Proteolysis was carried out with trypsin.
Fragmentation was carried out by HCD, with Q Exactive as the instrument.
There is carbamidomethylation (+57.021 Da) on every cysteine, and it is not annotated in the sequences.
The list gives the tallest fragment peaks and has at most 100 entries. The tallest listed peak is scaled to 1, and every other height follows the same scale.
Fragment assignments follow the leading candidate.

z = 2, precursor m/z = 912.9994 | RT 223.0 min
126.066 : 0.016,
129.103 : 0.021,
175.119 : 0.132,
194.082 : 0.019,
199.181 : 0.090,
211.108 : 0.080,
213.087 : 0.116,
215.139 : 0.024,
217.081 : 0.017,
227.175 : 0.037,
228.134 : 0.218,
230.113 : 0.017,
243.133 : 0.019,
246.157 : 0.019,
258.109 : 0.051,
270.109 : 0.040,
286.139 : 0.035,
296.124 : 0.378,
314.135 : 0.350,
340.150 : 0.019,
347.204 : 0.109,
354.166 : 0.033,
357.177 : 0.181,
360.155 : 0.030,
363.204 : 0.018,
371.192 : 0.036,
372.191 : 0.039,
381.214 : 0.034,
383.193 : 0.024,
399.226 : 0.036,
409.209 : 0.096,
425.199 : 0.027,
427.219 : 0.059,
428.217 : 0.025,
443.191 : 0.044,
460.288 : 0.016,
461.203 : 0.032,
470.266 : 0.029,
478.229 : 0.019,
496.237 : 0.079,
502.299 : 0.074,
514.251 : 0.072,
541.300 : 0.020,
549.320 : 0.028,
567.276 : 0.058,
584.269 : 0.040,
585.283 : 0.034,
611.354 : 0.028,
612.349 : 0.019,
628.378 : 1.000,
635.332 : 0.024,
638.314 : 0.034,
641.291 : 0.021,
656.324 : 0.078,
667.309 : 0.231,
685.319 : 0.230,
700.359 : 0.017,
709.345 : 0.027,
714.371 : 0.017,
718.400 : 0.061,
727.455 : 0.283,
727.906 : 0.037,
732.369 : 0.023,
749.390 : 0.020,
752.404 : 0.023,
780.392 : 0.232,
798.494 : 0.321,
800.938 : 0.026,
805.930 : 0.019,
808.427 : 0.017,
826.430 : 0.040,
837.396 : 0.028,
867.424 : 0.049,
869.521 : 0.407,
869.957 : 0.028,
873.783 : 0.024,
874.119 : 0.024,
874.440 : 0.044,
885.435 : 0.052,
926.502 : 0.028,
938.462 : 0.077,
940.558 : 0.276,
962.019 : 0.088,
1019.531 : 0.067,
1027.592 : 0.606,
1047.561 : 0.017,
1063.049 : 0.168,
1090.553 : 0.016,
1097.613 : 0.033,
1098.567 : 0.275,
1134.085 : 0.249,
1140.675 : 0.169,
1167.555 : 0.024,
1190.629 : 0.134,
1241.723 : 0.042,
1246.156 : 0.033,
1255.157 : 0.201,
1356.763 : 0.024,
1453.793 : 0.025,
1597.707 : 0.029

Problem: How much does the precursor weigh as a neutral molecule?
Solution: The m/z less the proton mass (1.00728), all multiplied by 2, is 1823.984 Da.

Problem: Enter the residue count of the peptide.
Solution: Length: 18 residues.

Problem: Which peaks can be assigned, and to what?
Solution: 175.119: y1+ | 246.157: y2+ | 347.204: y3+ | 460.288: y4+ | 628.378: y6+ | 869.521: y9+ | 940.558: y10+ | 1027.592: y11+ | 1140.675: y12+ | 1241.723: y13+ | 1453.793: y15+ | 800.938: y16++ | 372.191: b3+ | 584.269: b5+ | 685.319: b6+ | 885.435: b8+ | 611.354: y6-NH3+ | 718.400: y15-H2O++ | 667.309: b6-H2O+ | 780.392: b7-H2O+ | 867.424: b8-H2O+ | 938.462: b9-H2O+ | 213.087: int PD | 215.139: int TL | 217.081: int DT | 230.113: int SAA | 296.124: int PDT-H2O | 314.135: int PDT | 360.155: int FPD | 427.219: int PDTL | 461.203: int FPDT | 514.251: int PDTLS

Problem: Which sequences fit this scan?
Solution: (pyro)-QIFPDTLSAAAVPAITAR (high, 99%)

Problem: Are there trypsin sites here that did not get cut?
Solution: The peptide contains none.

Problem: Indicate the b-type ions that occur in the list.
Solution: b3, b5, b6 and b8.